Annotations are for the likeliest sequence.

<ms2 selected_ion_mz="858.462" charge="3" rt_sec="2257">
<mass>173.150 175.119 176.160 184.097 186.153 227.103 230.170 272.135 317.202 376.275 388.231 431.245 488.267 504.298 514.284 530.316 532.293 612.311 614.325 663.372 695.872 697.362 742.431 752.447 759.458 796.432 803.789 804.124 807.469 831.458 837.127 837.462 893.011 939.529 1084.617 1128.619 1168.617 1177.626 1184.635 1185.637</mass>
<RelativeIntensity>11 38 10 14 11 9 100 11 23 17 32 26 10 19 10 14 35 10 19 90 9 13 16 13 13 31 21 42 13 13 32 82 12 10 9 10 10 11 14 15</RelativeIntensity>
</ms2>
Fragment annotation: 175.12 (y(1) +R) | 388.23 (y(3) +VN) | 614.33 (y(5) +PE) | 317.20 (b(1) +[TMT6plex]-S) | 431.25 (b(2) +N) | 532.29 (b(3) +T) | 742.43 (b(5) +PI) | 1184.64 (b(8) +K[Succinyl]VD) | 272.14 (y(2)-NH3) | 697.36 (y(6)-CH4SO) | 796.43 (y(7)-CH4SO) | 514.28 (b(3)-H2O) | 504.30 (a(3)) | 837.13 (prec-CH4SO³⁺) | 530.32 (internal DGK[TMT6plex]) | 230.17 (whole tag) | 837.46 (prec-CH4SO³⁺ 13C) | 1185.64 (b(8) 13C)
Putative peptide: [TMT6plex]-SNTPIK[Succinyl]VDGK[TMT6plex]DVM[Oxidation]PEVNR
Assignment confidence: 0.35
Next best: something else [0.65]

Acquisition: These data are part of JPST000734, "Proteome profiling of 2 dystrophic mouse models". The specimen is from Mus musculus. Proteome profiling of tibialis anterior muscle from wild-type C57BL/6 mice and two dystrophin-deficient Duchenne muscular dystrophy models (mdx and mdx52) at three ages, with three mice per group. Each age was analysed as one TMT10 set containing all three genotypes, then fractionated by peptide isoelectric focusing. Sample details: strain: C57BL/6 background; material: tibialis anterior muscle; health: mixed: healthy and Duchenne muscular dystrophy models; multiplexed genotypes: wild type, mdx, mdx52 (3 mice each); fraction: IEF fraction 39. Cleavage enzyme: trypsin. Spectra were acquired by HCD fragmentation; the instrument was Q Exactive.